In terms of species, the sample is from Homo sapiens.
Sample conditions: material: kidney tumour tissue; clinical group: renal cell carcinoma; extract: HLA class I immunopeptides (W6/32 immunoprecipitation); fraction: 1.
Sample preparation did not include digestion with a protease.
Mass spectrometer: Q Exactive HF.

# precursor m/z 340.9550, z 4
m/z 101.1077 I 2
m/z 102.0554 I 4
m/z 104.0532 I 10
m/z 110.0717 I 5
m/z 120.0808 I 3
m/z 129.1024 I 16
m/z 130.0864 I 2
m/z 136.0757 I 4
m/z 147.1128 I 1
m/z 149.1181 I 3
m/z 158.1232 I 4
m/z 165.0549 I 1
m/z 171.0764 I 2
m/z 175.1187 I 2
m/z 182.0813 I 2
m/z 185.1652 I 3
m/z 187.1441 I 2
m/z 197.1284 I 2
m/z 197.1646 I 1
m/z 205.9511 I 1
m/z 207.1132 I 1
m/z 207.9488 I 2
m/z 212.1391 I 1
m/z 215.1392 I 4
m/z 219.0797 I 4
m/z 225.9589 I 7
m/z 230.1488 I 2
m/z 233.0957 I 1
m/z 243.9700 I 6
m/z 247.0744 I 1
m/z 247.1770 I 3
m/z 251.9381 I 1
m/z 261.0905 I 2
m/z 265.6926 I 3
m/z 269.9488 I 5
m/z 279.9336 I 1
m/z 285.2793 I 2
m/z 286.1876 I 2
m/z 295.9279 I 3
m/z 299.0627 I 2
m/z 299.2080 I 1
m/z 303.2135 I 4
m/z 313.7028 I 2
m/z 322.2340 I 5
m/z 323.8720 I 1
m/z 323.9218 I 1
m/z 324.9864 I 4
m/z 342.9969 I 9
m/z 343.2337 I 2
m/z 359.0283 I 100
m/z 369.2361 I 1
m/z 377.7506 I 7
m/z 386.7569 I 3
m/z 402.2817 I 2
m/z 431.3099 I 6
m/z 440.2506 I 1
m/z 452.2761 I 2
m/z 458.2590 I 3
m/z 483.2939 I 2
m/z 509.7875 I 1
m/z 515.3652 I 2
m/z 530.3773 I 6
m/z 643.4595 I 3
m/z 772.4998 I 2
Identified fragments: a1 (101.1077), Imm-E (102.0554), Imm-M (104.0532), y1-18 (129.1024), y1-17 (130.0864), y1 (147.1128), b2-18 (212.1391), b2 (230.1488), y4(2+) (265.6926), y2-17 (286.1876), y2 (303.2135), y5(2+) (322.2340), b3 (343.2337), y6-18(2+) (377.7506), y6(2+) (386.7569), y3 (431.3099), b4-18 (440.2506), y7(2+) (452.2761), b4 (458.2590), y8(2+) (509.7875), y4 (530.3773), y5 (643.4595), y6 (772.4998)
Assignment: KTIDMELVKRK
Confidence: almost certain
Mods: none
Molecular formula: C59H109N17O17S
Precursor error: +0.1 ppm
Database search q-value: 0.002
Protein: Transforming growth factor beta-1 proprotein (TGFB1, P01137)
Location: 34-44
Order taken from the database: K1-T2